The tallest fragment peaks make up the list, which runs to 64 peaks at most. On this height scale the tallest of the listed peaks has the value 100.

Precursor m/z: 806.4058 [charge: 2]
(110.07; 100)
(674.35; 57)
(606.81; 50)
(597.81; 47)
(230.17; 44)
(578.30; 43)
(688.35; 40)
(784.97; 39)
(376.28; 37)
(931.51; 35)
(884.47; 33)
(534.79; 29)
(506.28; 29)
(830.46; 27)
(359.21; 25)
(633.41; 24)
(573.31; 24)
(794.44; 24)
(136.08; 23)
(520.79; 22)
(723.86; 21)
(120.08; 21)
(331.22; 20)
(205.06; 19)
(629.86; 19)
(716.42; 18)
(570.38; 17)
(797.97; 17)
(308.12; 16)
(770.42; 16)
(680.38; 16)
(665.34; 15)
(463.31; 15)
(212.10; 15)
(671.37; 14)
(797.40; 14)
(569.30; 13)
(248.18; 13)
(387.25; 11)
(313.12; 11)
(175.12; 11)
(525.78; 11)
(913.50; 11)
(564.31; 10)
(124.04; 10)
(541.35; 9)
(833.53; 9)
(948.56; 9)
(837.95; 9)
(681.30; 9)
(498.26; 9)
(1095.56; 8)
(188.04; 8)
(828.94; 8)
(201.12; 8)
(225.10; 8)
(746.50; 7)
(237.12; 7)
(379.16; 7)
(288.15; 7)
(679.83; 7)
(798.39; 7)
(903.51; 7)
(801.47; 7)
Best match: [+229.1629]-EFPLNTHSGYAF [99%]
Backbone bonds with an ion: 10 of 11 | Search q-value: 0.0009 | Measured neutral mass: 1610.797 Da | Termini: one end was not made by the enzyme | Stretches of unproven order: P3-L4
Labelled peaks: y2 at 237.12 | y6 at 681.30 | b1 at 359.21 | b2 at 506.28 | b4 at 716.42 | b5 at 830.46 | b6 at 931.51 | b7++ at 534.79 | b8++ at 578.30 | b9++ at 606.81 | b10++ at 688.35 | b11++ at 723.86 | b6-H2O at 913.50 | b7-H2O++ at 525.78 | b8-H2O++ at 569.30 | b9-H2O++ at 597.81 | b10-NH3++ at 679.83 | a1 at 331.22 | a6 at 903.51 | prec-H2O++ at 797.40 | internal-HS at 225.10 | internal-SGY at 308.12 | internal-SGYA at 379.16 | imm H at 110.07 | imm F at 120.08 | imm Y at 136.08 | intact tag at 230.17

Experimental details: This one is from Oceanidesulfovibrio marinus. Experimental condition: run type: fraction series; strain: CS1; material: cells. Proteins were digested with trypsin. How were the spectra acquired? On Q Exactive Plus, using HCD.